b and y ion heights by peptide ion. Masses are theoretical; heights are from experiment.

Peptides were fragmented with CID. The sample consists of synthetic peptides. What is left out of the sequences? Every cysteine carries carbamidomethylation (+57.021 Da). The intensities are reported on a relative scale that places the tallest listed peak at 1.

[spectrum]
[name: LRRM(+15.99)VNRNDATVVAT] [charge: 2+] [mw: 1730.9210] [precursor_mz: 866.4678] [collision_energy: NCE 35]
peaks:
m/z 1306.642 (I 0.036) "y12"
m/z 1242.648 (I 0.036) "b10"
m/z 1159.607 (I 0.036) "y11"
m/z 1060.538 (I 0.036) "y10"
m/z 1056.584 (I 0.036) "b8"
m/z 946.495 (I 0.250) "y9"
m/z 806.939 (I 0.536) "b14^2"
m/z 790.394 (I 0.071) "y8"
m/z 786.440 (I 0.322) "b6"
m/z 771.420 (I 0.143) "b13^2"
m/z 731.875 (I 0.107) "y13^2"
m/z 621.828 (I 0.107) "b10^2"
m/z 586.309 (I 1.000) "b9^2"
m/z 528.796 (I 0.357) "b8^2"
m/z 471.774 (I 0.107) "b7^2"
m/z 426.294 (I 0.071) "b3"

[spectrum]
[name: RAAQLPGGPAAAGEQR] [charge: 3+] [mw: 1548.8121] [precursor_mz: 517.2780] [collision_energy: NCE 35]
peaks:
m/z 1010.501 (I 0.060) "y11"
m/z 919.511 (I 0.020) "b10"
m/z 913.449 (I 0.010) "y10"
m/z 848.474 (I 0.010) "b9"
m/z 799.406 (I 0.080) "y8"
m/z 751.421 (I 0.150) "b8"
m/z 702.353 (I 0.050) "y7"
m/z 697.363 (I 0.020) "y15^2"
m/z 694.399 (I 0.040) "b7"
m/z 688.357 (I 0.090) "b15^2"
m/z 661.844 (I 0.090) "y14^2"
m/z 637.378 (I 0.060) "b6"
m/z 631.316 (I 0.140) "y6"
m/z 626.326 (I 0.050) "y13^2"
m/z 624.328 (I 0.080) "b14^2"
m/z 562.296 (I 0.040) "y12^2"
m/z 560.279 (I 0.560) "y5"
m/z 540.325 (I 0.160) "b5"
m/z 531.296 (I 0.490) "b12^2"
m/z 505.754 (I 0.390) "y11^2"
m/z 495.778 (I 1.000) "b11^2"
m/z 489.242 (I 0.560) "y4"
m/z 460.259 (I 0.340) "b10^2"
m/z 457.228 (I 0.030) "y10^2"
m/z 432.220 (I 0.140) "y3"
m/z 428.717 (I 0.060) "y9^2"
m/z 427.241 (I 0.060) "b4"
m/z 424.741 (I 0.060) "b9^2"
m/z 400.206 (I 0.250) "y8^2"
m/z 376.214 (I 0.070) "b8^2"
m/z 351.680 (I 0.020) "y7^2"
m/z 347.703 (I 0.020) "b7^2"
m/z 319.193 (I 0.030) "b6^2"
m/z 316.162 (I 0.030) "y6^2"
m/z 303.178 (I 0.030) "y2"
m/z 299.183 (I 0.020) "b3"
m/z 280.643 (I 0.020) "y5^2"
m/z 270.666 (I 0.020) "b5^2"
m/z 245.124 (I 0.020) "y4^2"
m/z 228.146 (I 0.010) "b2"
m/z 216.614 (I 0.010) "y3^2"
m/z 175.119 (I 0.030) "y1"

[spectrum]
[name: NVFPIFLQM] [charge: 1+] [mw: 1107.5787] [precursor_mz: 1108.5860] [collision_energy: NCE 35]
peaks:
m/z 994.543 (I 0.090) "y8"
m/z 959.535 (I 0.960) "b8"
m/z 895.475 (I 0.380) "y7"
m/z 831.476 (I 0.370) "b7"
m/z 748.406 (I 0.540) "y6"
m/z 718.392 (I 0.160) "b6"
m/z 651.353 (I 0.520) "y5"
m/z 571.324 (I 0.180) "b5"
m/z 538.269 (I 1.000) "y4"
m/z 458.240 (I 0.130) "b4"
m/z 391.201 (I 0.020) "y3"
m/z 361.187 (I 0.030) "b3"

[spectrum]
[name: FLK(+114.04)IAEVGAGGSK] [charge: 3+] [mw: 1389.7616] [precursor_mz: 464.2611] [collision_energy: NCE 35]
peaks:
m/z 915.530 (I 0.010) "b7"
m/z 816.461 (I 0.170) "b6"
m/z 775.394 (I 0.010) "y9"
m/z 704.357 (I 0.060) "y8"
m/z 687.419 (I 0.080) "b5"
m/z 622.835 (I 0.020) "b12^2"
m/z 622.354 (I 0.020) "y12^2"
m/z 616.382 (I 0.050) "b4"
m/z 575.315 (I 0.250) "y7"
m/z 565.812 (I 0.350) "y11^2"
m/z 550.809 (I 0.010) "b10^2"
m/z 522.298 (I 0.110) "b9^2"
m/z 503.298 (I 0.040) "b3"
m/z 486.779 (I 0.120) "b8^2"
m/z 476.246 (I 1.000) "y6"
m/z 458.269 (I 0.080) "b7^2"
m/z 444.743 (I 0.400) "y10^2"
m/z 419.225 (I 0.170) "y5"
m/z 408.734 (I 0.190) "b6^2"
m/z 388.201 (I 0.060) "y9^2"
m/z 352.682 (I 0.040) "y8^2"
m/z 348.188 (I 0.180) "y4"
m/z 344.213 (I 0.080) "b5^2"
m/z 308.694 (I 0.020) "b4^2"
m/z 291.166 (I 0.020) "y3"
m/z 288.161 (I 0.200) "y7^2"
m/z 261.160 (I 0.080) "b2"
m/z 238.627 (I 0.020) "y6^2"
m/z 234.145 (I 0.020) "y2"

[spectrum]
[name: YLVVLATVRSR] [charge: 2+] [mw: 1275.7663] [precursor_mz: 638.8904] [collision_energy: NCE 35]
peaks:
m/z 1102.662 (I 0.270) "b10"
m/z 1015.630 (I 0.220) "b9"
m/z 1000.626 (I 0.140) "y9"
m/z 901.558 (I 0.390) "y8"
m/z 859.529 (I 0.050) "b8"
m/z 802.489 (I 0.570) "y7"
m/z 760.460 (I 0.080) "b7"
m/z 689.405 (I 0.690) "y6"
m/z 659.413 (I 0.040) "b6"
m/z 618.368 (I 0.440) "y5"
m/z 588.376 (I 0.130) "b5"
m/z 557.359 (I 0.180) "y10^2"
m/z 517.320 (I 0.130) "y4"
m/z 508.319 (I 0.010) "b9^2"
m/z 500.817 (I 0.550) "y9^2"
m/z 475.292 (I 0.250) "b4"
m/z 451.283 (I 0.300) "y8^2"
m/z 418.252 (I 0.100) "y3"
m/z 401.748 (I 0.170) "y7^2"
m/z 376.223 (I 0.720) "b3"
m/z 345.206 (I 0.060) "y6^2"
m/z 277.155 (I 1.000) "b2"
m/z 262.151 (I 0.120) "y2"

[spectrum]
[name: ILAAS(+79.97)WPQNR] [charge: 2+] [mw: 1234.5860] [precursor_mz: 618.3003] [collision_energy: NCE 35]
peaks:
m/z 1061.482 (I 0.030) "b9"
m/z 1009.425 (I 0.400) "y8"
m/z 947.439 (I 0.020) "b8"
m/z 938.388 (I 0.180) "y7"
m/z 867.351 (I 0.210) "y6"
m/z 819.380 (I 0.010) "b7"
m/z 722.327 (I 0.060) "b6"
m/z 700.353 (I 0.220) "y5"
m/z 561.758 (I 0.270) "y9^2"
m/z 536.248 (I 0.030) "b5"
m/z 514.273 (I 1.000) "y4"
m/z 505.216 (I 0.340) "y8^2"
m/z 469.698 (I 0.490) "y7^2"
m/z 434.179 (I 0.090) "y6^2"
m/z 417.220 (I 0.040) "y3"
m/z 369.250 (I 0.090) "b4"
m/z 298.213 (I 0.150) "b3"
m/z 289.162 (I 0.050) "y2"
m/z 227.175 (I 0.250) "b2"

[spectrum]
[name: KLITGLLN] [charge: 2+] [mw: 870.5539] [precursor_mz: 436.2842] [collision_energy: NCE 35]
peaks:
m/z 739.508 (I 1.000) "b7"
m/z 630.382 (I 0.050) "y6"
m/z 626.424 (I 0.310) "b6"
m/z 517.298 (I 0.400) "y5"
m/z 513.340 (I 0.020) "b5"
m/z 456.318 (I 0.180) "b4"
m/z 416.250 (I 0.130) "y4"
m/z 370.257 (I 0.050) "b7^2"
m/z 359.229 (I 0.070) "y3"
m/z 355.270 (I 0.370) "b3"
m/z 313.715 (I 0.020) "b6^2"
m/z 246.145 (I 0.200) "y2"
m/z 242.186 (I 0.030) "b2"
m/z 228.663 (I 0.050) "b4^2"
m/z 133.061 (I 0.240) "y1"

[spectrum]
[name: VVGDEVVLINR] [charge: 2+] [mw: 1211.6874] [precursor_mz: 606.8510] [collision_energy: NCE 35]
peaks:
m/z 1113.626 (I 0.020) "y10"
m/z 1038.583 (I 0.180) "b10"
m/z 1014.558 (I 1.000) "y9"
m/z 957.536 (I 0.060) "y8"
m/z 924.540 (I 0.290) "b9"
m/z 842.509 (I 0.200) "y7"
m/z 811.456 (I 0.360) "b8"
m/z 713.467 (I 0.450) "y6"
m/z 698.372 (I 0.440) "b7"
m/z 614.398 (I 0.880) "y5"
m/z 599.304 (I 0.270) "b6"
m/z 557.317 (I 0.200) "y10^2"
m/z 515.330 (I 0.920) "y4"
m/z 507.783 (I 0.210) "y9^2"
m/z 500.235 (I 0.280) "b5"
m/z 479.272 (I 0.020) "y8^2"
m/z 421.758 (I 0.010) "y7^2"
m/z 402.246 (I 0.640) "y3"
m/z 371.193 (I 0.120) "b4"
m/z 307.703 (I 0.050) "y5^2"
m/z 289.162 (I 0.390) "y2"
m/z 256.166 (I 0.030) "b3"
m/z 199.144 (I 0.190) "b2"
m/z 175.119 (I 0.090) "y1"